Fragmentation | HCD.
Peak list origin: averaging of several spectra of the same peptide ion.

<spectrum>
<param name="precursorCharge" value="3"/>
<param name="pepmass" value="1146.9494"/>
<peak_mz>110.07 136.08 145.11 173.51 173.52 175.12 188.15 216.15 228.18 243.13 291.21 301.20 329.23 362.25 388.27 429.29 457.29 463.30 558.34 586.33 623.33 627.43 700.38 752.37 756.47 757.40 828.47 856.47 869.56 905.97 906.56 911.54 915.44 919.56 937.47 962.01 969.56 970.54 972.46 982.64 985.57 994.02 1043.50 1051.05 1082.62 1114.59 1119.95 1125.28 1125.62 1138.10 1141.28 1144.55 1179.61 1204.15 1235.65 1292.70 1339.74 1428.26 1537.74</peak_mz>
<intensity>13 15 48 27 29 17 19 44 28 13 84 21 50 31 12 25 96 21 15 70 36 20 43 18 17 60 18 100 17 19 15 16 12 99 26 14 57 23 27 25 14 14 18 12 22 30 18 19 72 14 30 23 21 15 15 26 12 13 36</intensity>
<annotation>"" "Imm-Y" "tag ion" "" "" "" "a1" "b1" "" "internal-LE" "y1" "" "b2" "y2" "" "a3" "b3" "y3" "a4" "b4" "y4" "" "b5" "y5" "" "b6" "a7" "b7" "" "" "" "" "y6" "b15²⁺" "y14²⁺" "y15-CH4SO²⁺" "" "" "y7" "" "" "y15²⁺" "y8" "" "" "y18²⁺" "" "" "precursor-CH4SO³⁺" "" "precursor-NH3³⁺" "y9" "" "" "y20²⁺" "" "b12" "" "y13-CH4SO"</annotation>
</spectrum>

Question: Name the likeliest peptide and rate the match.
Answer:
1. [+144.1021]-ALQENGVLLEGALLK[+144.1021]PNM[+15.9949]VTAGYEC[+57.0215]TAK[+144.1021]: near certain, 99%

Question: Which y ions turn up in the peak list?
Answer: y1, y2, y3, y4, y5, y6, y7, y8, y9, y14, y15, y18 and y20.

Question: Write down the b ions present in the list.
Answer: b1, b2, b3, b4, b5, b6, b7, b12 and b15.

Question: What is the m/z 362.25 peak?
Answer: What appears at m/z 362.25 is y2, namely the last 2 residues (AK), charge 1+.

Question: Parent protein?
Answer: Fructose-bisphosphate aldolase (FBPA, Q7KQL9), residues 223 to 250.